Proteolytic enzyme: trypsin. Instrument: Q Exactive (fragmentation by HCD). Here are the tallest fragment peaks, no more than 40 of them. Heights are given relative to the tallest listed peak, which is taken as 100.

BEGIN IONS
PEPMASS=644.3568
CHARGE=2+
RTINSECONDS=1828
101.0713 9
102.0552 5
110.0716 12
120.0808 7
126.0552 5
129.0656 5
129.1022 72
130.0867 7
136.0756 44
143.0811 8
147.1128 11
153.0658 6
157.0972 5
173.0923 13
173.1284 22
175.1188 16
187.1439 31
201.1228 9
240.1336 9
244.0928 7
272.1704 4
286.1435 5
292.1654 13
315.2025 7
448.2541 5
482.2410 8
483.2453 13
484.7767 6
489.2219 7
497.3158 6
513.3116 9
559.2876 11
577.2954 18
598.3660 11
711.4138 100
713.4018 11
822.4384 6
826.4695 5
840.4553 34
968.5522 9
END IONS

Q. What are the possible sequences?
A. VGYKEPTPIQR (confidence 99%)

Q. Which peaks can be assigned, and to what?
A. 175.1188 (y(1) +R), 513.3116 (y(4) +PIQ), 711.4138 (y(6) +PT), 840.4553 (y(7) +E), 968.5522 (y(8) +K), 484.7767 (y(8) 2+), 157.0972 (b(2) +VG), 448.2541 (b(4) +YK), 577.2954 (b(5) +E), 822.4384 (y(7)-H2O), 559.2876 (b(5)-H2O), 129.1022 (a(2)), 292.1654 (a(3)), 101.0713 (immonium Q), 102.0552 (immonium E), 136.0756 (immonium Y)

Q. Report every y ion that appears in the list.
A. y1, y4, y6, y7 and y8.

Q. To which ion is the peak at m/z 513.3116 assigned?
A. Ion y(4) is the peak at m/z 513.3116: the last 4 residues (PIQR), charge 1+.

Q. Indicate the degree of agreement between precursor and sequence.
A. The m/z calculates to 644.3564, so the error is +0.6 ppm.